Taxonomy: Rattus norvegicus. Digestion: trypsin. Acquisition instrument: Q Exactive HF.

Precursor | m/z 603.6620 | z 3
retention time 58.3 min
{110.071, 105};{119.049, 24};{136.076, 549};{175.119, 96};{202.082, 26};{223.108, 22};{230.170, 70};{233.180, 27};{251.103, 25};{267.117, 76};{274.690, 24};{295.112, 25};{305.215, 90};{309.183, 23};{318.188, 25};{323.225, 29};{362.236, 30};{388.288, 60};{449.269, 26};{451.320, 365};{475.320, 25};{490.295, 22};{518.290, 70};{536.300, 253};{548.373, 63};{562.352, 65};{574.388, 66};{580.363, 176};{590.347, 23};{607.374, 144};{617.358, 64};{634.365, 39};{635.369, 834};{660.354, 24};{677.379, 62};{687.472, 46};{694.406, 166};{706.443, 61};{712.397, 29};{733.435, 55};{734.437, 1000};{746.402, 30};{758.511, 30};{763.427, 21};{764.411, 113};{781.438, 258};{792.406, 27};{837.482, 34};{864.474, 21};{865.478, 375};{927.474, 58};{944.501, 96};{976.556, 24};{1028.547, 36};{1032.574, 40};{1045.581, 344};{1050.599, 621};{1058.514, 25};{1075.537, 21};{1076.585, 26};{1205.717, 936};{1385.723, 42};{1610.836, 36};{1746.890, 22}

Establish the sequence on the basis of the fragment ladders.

The neutral mass is 1807.964 Da for the 3+ precursor at m/z 603.6620.

y series | from C-terminus | start H2O + H+ (19.018):
y1 451.320: +432.302 = K(+304.21)
y2 580.363: +129.043 = E
y3 694.406: +114.043 = N
y4 781.438: +87.032 = S
y5 944.501: +163.063 = Y
y6 1075.537: +131.036 = M
Step from the last y ion to MH+: 733.43 = an open gap

Stepping through the b ions from the N-terminus, beginning from a proton (1.007):
b1 362.236: +361.229 = G with the terminal +304.21
b2 449.269: +87.033 = S
b3 536.300: +87.031 = S
b4 635.369: +99.069 = V
b5 734.437: +99.068 = V
b6 865.478: +131.041 = M
b7 1028.547: +163.069 = Y

The matching peptide is [+304.2071]-GSSVVMYSNEK[+304.2071]; 1807.964 Da is its calculated mass.

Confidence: secure
Fragment matches: 734.437 -> b5 | 635.369 -> b4 | 136.076 -> Y immonium | 865.478 -> b6 | 451.320 -> y1 | 781.438 -> y4 | 536.300 -> b3 | 580.363 -> y2 | 694.406 -> y3 | 607.374 -> a4 | 764.411 -> y4-NH3 | 944.501 -> y5 | 305.215 -> intact tag | 267.117 -> int(MY-CO) | 518.290 -> b3-H2O | 562.352 -> y2-H2O | 617.358 -> b4-H2O | 677.379 -> y3-NH3 | 706.443 -> a5 | 927.474 -> y5-NH3 | 1028.547 -> b7 | 837.482 -> a6 | 362.236 -> b1 | 449.269 -> b2 | 202.082 -> int(SN) | 251.103 -> int(YS) | 1058.514 -> y6-NH3 | 295.112 -> int(MY) | 223.108 -> int(YS-CO) | 763.427 -> y4-H2O | 1075.537 -> y6